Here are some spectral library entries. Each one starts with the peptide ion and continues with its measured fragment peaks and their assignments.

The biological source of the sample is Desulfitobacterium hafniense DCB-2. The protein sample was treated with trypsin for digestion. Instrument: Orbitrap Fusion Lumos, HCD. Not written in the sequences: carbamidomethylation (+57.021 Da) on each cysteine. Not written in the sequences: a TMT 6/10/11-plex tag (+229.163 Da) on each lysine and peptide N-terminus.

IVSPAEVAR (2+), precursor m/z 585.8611
102.056 5 Imm-E
112.088 3 Imm-R-NH3
114.067 4
116.072 4
141.104 3 PA-CO internal
158.094 11 y1-NH3+
169.099 6 PA internal
175.121 46 y1+
176.161 5
186.126 3
188.162 8
229.132 13 y2-NH3+
230.173 85 cleaved tag
246.159 6 y2+
256.132 4 SPA internal
287.195 3
298.143 19 PAE internal
299.713 3
304.705 5
315.263 30 a1+
328.201 5 y3-NH3+
343.258 42 b1+
345.228 22 y3+
358.269 5
369.217 4
376.280 23
380.719 4
385.176 10 SPAE internal
386.264 18
397.212 9 PAEV internal
414.332 4 a2+
442.327 27 b2+
457.338 3
468.250 4 PAEVA internal
484.245 8
485.334 22
489.365 8
501.365 3 a3+
502.361 4
511.349 11 b3-H2O+
529.360 38 b3+
576.856 3 precursor-H2O++
603.409 4
613.393 22
625.336 9 y6-NH3+
642.363 20 y6+
669.456 6 a5+
697.451 30 b5+
700.426 5
712.369 4 y7-NH3+
717.453 5
729.396 26 y7+
760.430 3
798.500 14 a6+
826.495 63 b6+
828.465 55 y8+
925.564 12 b7+
941.549 20
983.575 3
995.563 11
996.600 4 b8+
1012.587 80
1013.586 100
1016.594 8
Estimated confidence: high, 99%

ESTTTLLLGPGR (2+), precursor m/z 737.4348
155.075 8
155.083 12
159.078 7
175.120 11 y1+
178.247 8
178.252 93
212.104 9 GPG internal
223.484 8
226.084 12
230.172 48 cleaved tag
238.084 8
243.111 14
269.163 12
295.815 10
295.828 11
301.850 9
312.169 28 y3-NH3+
325.965 7
331.220 24 a1+
357.469 9
359.216 20 b1+
361.355 8
369.191 33 y4-NH3+
375.202 10
386.218 24 y4+
418.254 11 a2+
446.248 14 b2+
479.286 10
507.280 22
550.027 8
555.311 8
577.314 14
578.318 83
612.388 11 y6+
674.375 10
690.399 22
691.403 100
700.058 8
715.421 21
721.401 8 a5+
728.427 15 precursor-H2O++
749.393 40 b5+
762.474 11
771.983 11
789.464 13
790.471 69
811.436 9
834.485 10 a6+
862.478 57 b6+
889.541 27
927.568 15 y9+
960.576 10
975.561 49 b7+
983.252 9
1028.614 12 y10+
1088.646 18 b8+
1115.648 41 y11+
1145.669 15 b9+
1218.121 9
1271.693 13
1315.726 46
1316.727 56
1318.734 29
1319.735 32
Estimated confidence: high, 99%

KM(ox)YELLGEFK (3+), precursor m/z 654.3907
120.082 8 Imm-F
136.077 7 Imm-Y
173.151 7
175.120 15
176.161 6
178.253 14
186.155 5
188.161 7
215.105 11
218.152 5
230.172 100 cleaved tag
247.199 5
272.138 5
273.215 6
280.223 17
301.246 6
317.205 6
321.741 7
328.190 16
335.740 5
343.257 6
376.279 35 y1+
390.266 38
403.274 16
417.272 9
427.259 5
467.796 32
481.794 68
499.795 5
513.793 11 b4++
523.349 32 y2+
524.341 12
538.336 27
551.307 5
553.315 7
587.433 10 b1+
594.878 11
623.392 8
633.057 26 precursor-CH4SO+++
633.391 36 precursor-CH4SO+++ isotope
652.393 10 y3+
680.351 20
687.911 12
709.414 58 y4+
793.436 15
822.499 26 y5+
834.998 4
870.019 13
870.519 22
871.019 28
876.510 6
906.520 8
934.584 6
935.584 19 y6+
962.578 14 b4-CH4SO+
989.594 9
1064.628 5 y7+
1075.663 10 b5-CH4SO+
1149.634 9
1150.634 18
1153.646 11
1310.730 5 y9-CH4SO+
1582.898 5
1588.915 5
Estimated confidence: high, 99%

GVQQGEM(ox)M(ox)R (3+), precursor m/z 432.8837
101.072 22 Imm-Q
102.056 9 Imm-E
110.072 6
112.088 8 Imm-R-NH3
116.072 11
158.094 18 y1-NH3+
175.121 65 y1+
178.250 21
178.257 6
179.638 14
195.078 9
222.885 8
224.881 9
226.619 8
230.172 57 cleaved tag
241.132 8
244.887 10
247.199 10
249.576 7
258.158 14 y2-CH4SO+
259.199 10 a1+
287.194 60 b1+
296.880 24
304.164 16
305.719 7
308.233 7
317.205 7
320.864 17
320.888 8
322.157 8 y2+
330.144 6
338.875 10
341.197 22
344.217 7
358.269 60 a2+
366.163 6
376.279 8
386.265 100 b2+
390.550 8
390.867 12
402.240 12
403.291 44
405.195 26 y3-CH4SO+
411.584 7
423.763 9
444.225 6
452.230 8
460.257 8
469.194 11 y3+
470.240 10
486.329 14 a3+
514.325 53 b3+
516.230 7
527.262 58
534.239 10 y4-CH4SO+
591.261 34 y5-CH4SO+
637.358 6
638.295 16
655.322 15
691.399 6
702.294 8
706.403 7
707.401 13
709.409 11
Estimated confidence: high, 99%

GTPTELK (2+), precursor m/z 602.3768
171.114 6 TP-CO internal
173.151 6
176.161 6
178.251 7
181.099 5 TP-H2O internal
186.154 7
188.161 11
199.109 6 TP internal
230.172 100 cleaved tag
230.179 4
259.199 11 a1+
287.194 38 b1+
310.142 9 PTE-H2O internal
316.221 8
328.153 11 PTE internal
344.216 20
360.248 58 a2+
370.232 5 b2-H2O+
374.227 3
376.279 54 y1+
388.243 60 b2+
441.238 5 PTEL internal
441.270 2
489.364 41 y2+
542.318 5
558.350 7 a4+
568.334 3 b4-H2O+
580.363 21
586.345 15 b4+
593.371 10 precursor-H2O++
600.398 4 y3-H2O+
618.408 21 y3+
643.368 3
658.382 5
659.383 7
661.392 5
669.381 3
671.361 7
687.393 19 a5+
697.377 6 b5-H2O+
715.388 51 b5+
719.456 17 y4+
729.440 3
798.499 5 y5-H2O+
800.478 8 a6+
816.509 85 y5+
828.473 16 b6+
846.484 10
873.532 4
899.547 2 y6-H2O+
917.558 11 y6+
956.569 3
974.579 21
1001.592 8
1002.590 11
1004.601 5
1005.598 7
1027.608 8
1028.601 14
1030.615 9
1031.610 9
1045.619 66
1046.617 66
1048.627 44
Estimated confidence: high, 99%

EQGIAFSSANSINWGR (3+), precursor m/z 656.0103
101.539 3
103.597 3
112.088 5 Imm-R-NH3
112.866 5
114.423 3
120.082 27 Imm-F
121.318 3
125.781 4
135.965 3
137.033 4
153.472 5
158.641 4
167.849 4
171.114 4
173.130 4
175.120 7 y1+
178.247 6
178.252 100
178.939 4
221.747 5
230.172 11 cleaved tag
246.899 5
258.094 5
269.897 5
312.518 5
312.531 5
341.263 5
457.702 5
467.096 5
477.461 5
515.245 6 y4-NH3+
532.267 7 y4+
544.298 23 b3+
592.379 20
608.830 5
641.637 5
645.352 7 y5+
728.421 26 b5+
732.389 7 y6+
772.367 6
846.433 6 y7+
917.470 7 y8+
1055.984 5
1602.827 6
1648.408 6
Estimated confidence: high, 99%